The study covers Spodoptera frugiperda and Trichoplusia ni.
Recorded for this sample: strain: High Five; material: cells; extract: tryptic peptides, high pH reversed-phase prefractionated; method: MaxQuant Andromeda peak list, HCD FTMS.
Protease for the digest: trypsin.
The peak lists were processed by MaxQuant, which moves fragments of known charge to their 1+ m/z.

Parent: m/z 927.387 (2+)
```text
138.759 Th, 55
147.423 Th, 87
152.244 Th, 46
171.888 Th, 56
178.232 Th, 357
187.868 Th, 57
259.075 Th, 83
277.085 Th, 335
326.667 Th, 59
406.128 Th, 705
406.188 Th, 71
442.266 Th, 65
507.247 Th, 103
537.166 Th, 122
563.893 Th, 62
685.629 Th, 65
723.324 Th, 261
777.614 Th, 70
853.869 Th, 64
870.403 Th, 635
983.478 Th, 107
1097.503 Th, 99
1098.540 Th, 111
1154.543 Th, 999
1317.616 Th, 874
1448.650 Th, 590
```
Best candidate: M(+15.99)EEMYGNIFSETGSSR
Estimated probability: 0.99
Modifications: oxidation on M1
Calculated mass: 1852.7608 Da
Explained intensity: 79%
Bond coverage: 9 of 15
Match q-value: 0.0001
Source protein: Phospholipase B-like (LOC113499113, A0A7E5W3S0)
Taxon: Trichoplusia ni
Neutral mass: 1852.759 Da
Assigned peaks: b2-H2O 259.075, b2 277.085, b3 406.128, y5 507.247, b4 537.166, y7 723.324, y15 2+ 853.869, y8 870.403, y9 983.478, y11 1154.543, y12 1317.616, y13 1448.650